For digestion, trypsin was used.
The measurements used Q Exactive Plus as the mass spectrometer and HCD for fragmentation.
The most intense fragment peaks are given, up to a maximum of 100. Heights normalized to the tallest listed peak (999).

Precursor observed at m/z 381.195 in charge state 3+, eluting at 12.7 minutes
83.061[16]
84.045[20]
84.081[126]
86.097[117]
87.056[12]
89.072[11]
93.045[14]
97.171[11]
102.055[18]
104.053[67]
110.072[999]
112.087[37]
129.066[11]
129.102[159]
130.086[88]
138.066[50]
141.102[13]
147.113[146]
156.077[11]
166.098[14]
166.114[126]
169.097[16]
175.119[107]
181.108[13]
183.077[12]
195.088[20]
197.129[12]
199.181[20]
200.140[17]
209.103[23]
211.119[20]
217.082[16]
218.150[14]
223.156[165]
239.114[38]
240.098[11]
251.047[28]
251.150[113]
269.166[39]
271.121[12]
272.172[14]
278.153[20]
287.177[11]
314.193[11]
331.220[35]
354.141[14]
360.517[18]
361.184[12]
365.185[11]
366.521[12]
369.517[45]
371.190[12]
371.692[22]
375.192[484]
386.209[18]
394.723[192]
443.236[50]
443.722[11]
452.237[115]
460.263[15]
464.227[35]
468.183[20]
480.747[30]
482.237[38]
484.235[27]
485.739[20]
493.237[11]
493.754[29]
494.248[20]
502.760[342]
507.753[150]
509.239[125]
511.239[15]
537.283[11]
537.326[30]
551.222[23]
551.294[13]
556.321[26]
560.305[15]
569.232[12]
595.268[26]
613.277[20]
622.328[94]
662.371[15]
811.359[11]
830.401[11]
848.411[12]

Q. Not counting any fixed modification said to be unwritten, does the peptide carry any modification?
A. No, none to report.

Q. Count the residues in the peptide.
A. Peptide length = 9 residues.

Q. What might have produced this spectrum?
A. HTDNTLERR [99%]

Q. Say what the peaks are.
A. H immonium (110.072), precursor-H2O^3 (375.192), y8^2 (502.760), y6^2 (394.723), y2^2 (166.114), L/I immonium (86.097), y7^2 (452.237), y1 (175.119), y3-NH3 (443.236), b2 (239.114), R-NH3 immonium (112.087), y2 (331.220), y8-H2O^2 (493.754), b8^2 (484.235), y4-NH3 (556.321), b5-H2O (551.222), b4 (468.183), y8-NH3^2 (494.248), E-H2O immonium (84.045), a2 (211.119), E immonium (102.055), y6-NH3^2 (386.209), internal TD (217.082), y3 (460.263), b3 (354.141), N immonium (87.056), b5 (569.232), y2-NH3 (314.193), y4^2 (287.177), b7 (811.359), y7-NH3^2 (443.722)

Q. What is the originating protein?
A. phosphatidate phosphatase (Lpin, Q8SXP0), residues 177 to 185; number of other genes with the same peptide: 1.

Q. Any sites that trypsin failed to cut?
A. Uncut after R8; total 1.

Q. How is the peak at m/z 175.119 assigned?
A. The ion observed at m/z 175.119 is y1. It represents the last residue (R), charge 1+.

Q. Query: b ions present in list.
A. b2, b3, b4, b5, b7 and b8.